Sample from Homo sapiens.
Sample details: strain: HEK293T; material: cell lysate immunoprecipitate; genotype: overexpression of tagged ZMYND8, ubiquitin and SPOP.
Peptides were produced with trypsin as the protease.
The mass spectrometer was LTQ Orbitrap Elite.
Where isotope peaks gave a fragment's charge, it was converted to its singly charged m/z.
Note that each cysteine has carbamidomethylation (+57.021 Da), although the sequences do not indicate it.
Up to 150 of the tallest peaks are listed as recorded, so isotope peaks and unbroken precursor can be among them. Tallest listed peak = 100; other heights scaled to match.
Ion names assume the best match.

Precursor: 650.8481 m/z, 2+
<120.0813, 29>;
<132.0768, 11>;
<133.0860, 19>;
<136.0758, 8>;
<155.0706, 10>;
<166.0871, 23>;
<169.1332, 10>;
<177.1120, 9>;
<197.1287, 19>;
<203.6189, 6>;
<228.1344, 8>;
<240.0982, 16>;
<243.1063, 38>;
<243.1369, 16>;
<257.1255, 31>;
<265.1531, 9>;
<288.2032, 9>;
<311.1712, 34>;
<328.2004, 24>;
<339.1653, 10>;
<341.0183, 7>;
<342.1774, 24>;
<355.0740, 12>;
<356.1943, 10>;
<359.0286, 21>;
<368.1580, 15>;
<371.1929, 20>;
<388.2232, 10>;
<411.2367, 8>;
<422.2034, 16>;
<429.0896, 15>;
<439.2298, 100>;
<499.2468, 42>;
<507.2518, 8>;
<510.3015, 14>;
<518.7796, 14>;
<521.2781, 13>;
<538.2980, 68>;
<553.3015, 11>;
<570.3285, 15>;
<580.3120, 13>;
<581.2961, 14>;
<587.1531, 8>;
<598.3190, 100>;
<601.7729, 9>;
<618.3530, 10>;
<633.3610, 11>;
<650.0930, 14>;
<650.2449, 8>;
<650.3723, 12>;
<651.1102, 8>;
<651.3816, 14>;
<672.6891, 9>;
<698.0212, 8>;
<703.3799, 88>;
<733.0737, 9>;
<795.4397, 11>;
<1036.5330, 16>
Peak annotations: 166.0871 [y1] | 265.1531 [y2] | 507.2518 [y4] | 703.3799 [y6] | 243.1369 [b2] | 371.1929 [b3] | 499.2468 [b4] | 598.3190 [b5] | 1036.5330 [b9] | 580.3120 [b5-H2O] | 581.2961 [b5-NH3] | 570.3285 [a5] | 311.1712 [int(PVN)] | 342.1774 [int(VNQ)] | 356.1943 [int(QQV)] | 439.2298 [int(PVNQ)] | 538.2980 [int(PVNQV)] | 120.0813 [F immonium]
Sequence: LEQQVPVNQVF
Probability: 0.99
Other candidates: none close
Calculated monoisotopic mass: 1299.6823 Da
Error: -0.5 ppm
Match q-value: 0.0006
Source protein: Large ribosomal subunit protein uL3 (RPL3, P39023)
Residues: 201-211
Observed mass: 1299.682 Da